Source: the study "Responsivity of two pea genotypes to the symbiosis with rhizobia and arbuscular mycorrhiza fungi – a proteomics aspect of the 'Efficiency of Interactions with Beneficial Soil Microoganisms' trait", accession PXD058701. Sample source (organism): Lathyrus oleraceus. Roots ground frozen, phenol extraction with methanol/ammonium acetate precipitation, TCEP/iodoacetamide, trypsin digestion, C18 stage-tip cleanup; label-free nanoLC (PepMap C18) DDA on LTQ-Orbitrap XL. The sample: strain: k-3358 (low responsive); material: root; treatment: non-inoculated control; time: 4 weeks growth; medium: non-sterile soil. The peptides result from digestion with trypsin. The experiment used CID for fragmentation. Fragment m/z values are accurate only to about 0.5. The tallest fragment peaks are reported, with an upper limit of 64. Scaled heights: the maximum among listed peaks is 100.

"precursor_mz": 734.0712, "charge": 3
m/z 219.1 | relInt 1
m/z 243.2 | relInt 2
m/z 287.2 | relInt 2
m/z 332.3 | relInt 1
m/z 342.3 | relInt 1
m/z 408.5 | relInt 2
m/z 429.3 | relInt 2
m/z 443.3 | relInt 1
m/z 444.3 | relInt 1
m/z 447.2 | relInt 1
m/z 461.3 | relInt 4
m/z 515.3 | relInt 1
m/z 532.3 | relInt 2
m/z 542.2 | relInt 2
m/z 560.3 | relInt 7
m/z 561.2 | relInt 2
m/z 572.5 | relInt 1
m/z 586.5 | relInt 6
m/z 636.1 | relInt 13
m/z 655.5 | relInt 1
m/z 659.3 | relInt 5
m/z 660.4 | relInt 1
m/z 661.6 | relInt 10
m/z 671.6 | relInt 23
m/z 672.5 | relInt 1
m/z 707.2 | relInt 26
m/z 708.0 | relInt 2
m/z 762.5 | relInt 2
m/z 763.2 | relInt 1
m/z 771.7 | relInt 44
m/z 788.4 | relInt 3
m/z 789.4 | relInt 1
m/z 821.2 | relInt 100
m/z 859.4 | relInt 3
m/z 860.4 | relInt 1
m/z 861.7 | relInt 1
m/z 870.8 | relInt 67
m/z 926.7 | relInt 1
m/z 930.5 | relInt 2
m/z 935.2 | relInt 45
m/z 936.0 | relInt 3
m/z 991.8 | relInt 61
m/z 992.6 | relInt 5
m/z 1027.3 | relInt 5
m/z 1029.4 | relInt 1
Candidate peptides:
1. FALEVVEAAVNEIGADKVGIR - 99%
Theoretical neutral mass: 2199.1899 Da; Explained intensity: 93%; Cleavages seen: 12 of 20; Order not fixed by the main ion series: N11-I13, G14-D16, K17-R21
Peaks accounted for: y(5)++ = 287.2 | y(8)++ +GAD = 408.5 | y(11)++ +NEI = 586.5 | y(12)++ +V = 636.1 | y(13)++ +A = 671.6 | y(14)++ +A = 707.2 | y(15)++ +E = 771.7 | y(16)++ +V = 821.2 | y(17)++ +V = 870.8 | y(18)++ +E = 935.2 | y(19)++ +L = 991.8 | y(19)+++ = 661.6 | y(20)++ +A = 1027.3 | b(4) = 461.3 | b(5) +V = 560.3 | b(6) +V = 659.3 | b(7) +E = 788.4 | b(8) +A = 859.4 | b(9) +A = 930.5 | b(5)-H2O = 542.2 | a(5) = 532.3 | b(5) isotope = 561.2 | b(6) isotope = 660.4 | b(7) isotope = 789.4 | b(8) isotope = 860.4